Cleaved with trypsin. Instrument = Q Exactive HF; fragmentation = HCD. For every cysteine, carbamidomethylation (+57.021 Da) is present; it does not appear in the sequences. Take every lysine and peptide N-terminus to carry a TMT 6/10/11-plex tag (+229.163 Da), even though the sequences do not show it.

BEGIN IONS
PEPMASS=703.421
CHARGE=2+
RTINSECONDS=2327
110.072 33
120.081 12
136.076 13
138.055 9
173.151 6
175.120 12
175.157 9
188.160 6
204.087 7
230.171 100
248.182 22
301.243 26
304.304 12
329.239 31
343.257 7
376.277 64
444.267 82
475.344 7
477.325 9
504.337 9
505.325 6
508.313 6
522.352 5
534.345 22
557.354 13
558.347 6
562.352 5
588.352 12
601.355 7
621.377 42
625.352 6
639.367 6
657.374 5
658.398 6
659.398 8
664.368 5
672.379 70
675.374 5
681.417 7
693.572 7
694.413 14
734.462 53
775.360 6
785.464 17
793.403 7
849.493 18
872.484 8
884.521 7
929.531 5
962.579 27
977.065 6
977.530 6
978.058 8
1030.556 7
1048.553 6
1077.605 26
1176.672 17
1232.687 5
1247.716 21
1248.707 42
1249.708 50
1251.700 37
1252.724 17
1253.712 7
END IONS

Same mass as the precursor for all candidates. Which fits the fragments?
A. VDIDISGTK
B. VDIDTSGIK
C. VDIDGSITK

A; VDIDISGTK. Matching the b and y ions to the spectrum gives 16 for A, 10 for B and 12 for C.

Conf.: 0.99
Interpreted peaks:
- 376.28: y1
- 477.33: y2
- 534.35: y3
- 621.38: y4
- 734.46: y5
- 849.49: y6
- 962.58: y7
- 1077.61: y8
- 329.24: b1
- 444.27: b2
- 557.35: b3
- 672.38: b4
- 785.46: b5
- 872.48: b6
- 929.53: b7
- 1030.56: b8
- 301.24: a1
- 694.41: parent-H2O++
- 230.17: whole tag